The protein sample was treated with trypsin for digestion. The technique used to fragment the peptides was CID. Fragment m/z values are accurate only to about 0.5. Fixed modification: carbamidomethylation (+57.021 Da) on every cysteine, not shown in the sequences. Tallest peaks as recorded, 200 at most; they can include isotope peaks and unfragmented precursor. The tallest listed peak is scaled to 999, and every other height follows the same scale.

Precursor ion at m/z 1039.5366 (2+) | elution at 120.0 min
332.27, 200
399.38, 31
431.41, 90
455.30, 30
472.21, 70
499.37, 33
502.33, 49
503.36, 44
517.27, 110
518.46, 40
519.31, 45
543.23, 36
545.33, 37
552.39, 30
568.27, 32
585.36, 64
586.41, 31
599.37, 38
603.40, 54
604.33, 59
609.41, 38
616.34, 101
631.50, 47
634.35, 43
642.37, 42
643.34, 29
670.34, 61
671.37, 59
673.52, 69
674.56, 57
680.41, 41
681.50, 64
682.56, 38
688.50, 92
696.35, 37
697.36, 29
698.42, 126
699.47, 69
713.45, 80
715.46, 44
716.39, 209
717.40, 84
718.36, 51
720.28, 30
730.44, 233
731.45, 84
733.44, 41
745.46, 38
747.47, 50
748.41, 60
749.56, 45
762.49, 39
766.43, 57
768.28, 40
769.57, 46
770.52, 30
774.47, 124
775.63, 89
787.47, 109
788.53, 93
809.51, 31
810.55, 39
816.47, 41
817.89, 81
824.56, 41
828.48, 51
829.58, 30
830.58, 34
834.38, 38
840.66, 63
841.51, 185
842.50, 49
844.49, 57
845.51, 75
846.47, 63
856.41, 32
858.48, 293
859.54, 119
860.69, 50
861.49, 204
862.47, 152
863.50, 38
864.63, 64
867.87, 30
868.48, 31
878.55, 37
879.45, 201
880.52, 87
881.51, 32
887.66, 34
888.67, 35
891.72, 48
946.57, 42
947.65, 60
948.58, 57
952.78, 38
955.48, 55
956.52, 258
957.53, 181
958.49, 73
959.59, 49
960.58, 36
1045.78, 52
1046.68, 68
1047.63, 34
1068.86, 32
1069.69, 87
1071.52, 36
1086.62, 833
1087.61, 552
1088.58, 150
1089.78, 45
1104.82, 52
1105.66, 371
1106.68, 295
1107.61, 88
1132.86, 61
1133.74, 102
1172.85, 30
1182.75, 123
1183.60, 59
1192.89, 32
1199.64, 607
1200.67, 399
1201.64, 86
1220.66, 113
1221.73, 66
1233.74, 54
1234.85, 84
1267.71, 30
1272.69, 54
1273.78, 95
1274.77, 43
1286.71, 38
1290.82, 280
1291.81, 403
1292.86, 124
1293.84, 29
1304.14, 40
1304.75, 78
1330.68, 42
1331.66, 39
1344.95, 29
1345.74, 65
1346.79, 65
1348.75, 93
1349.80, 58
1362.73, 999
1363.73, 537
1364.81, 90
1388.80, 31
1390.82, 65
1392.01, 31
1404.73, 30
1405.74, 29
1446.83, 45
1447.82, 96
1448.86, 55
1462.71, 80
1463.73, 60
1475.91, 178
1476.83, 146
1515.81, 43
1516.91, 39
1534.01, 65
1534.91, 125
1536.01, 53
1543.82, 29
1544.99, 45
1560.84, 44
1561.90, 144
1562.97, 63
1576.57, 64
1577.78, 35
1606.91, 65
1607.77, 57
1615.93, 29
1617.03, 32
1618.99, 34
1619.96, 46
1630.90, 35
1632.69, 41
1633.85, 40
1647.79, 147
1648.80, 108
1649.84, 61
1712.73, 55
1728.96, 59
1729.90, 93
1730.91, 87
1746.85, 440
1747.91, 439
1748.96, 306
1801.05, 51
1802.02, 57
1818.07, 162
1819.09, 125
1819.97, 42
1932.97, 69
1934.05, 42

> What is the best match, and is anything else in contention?
1) LTEQMIYLLDQNNAVANK | confident

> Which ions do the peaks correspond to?
332.27 [y3] | 431.41 [y4] | 455.30 [b4-NH3] | 472.21 [b4] | 502.33 [y5] | 585.36 [b5-H2O] | 599.37 [y6-NH3] | 603.40 [b5] | 616.34 [y6] | 688.50 [a6] | 698.42 [b6-H2O] | 716.39 [b6] | 717.40 [b6 isotope] | 730.44 [y7] | 731.45 [y7 isotope] | 841.51 [y8-NH3] | 842.50 [y8-NH3 isotope] | 858.48 [y8] | 859.54 [y8 isotope] | 861.49 [b7-H2O] | 879.45 [b7] | 880.52 [b7 isotope] | 955.48 [y9-H2O] | 956.52 [y9-NH3] | 957.53 [y9-NH3 isotope] | 1086.62 [y10] | 1087.61 [y10 isotope] | 1105.66 [b9] | 1106.68 [b9 isotope] | 1182.75 [y11-NH3] | 1183.60 [y11-NH3 isotope] | 1199.64 [y11] | 1200.67 [y11 isotope] | 1220.66 [b10] | 1221.73 [b10 isotope] | 1330.68 [b11-H2O] | 1345.74 [y12-NH3] | 1346.79 [y12-NH3 isotope] | 1348.75 [b11] | 1349.80 [b11 isotope] | 1362.73 [y12] | 1363.73 [y12 isotope] | 1462.71 [b12] | 1463.73 [b12 isotope] | 1475.91 [y13] | 1476.83 [y13 isotope] | 1606.91 [y14] | 1607.77 [y14 isotope] | 1630.90 [b14-NH3] | 1647.79 [b14] | 1648.80 [b14 isotope] | 1728.96 [b15-H2O] | 1729.90 [b15-NH3] | 1730.91 [b15-NH3 isotope] | 1746.85 [b15] | 1747.91 [b15 isotope] | 1818.07 [b16] | 1819.09 [b16 isotope]

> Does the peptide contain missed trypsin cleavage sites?
No missed cleavages.

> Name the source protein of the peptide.
Chemotaxis protein (B9G79_09725, A0A1Z3N8P6, Bdellovibrio bacteriovorus), residues 132 to 149.

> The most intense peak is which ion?
Ion y12 is the peak at m/z 1362.73: the last 12 residues (YLLDQNNAVANK), charge 1+.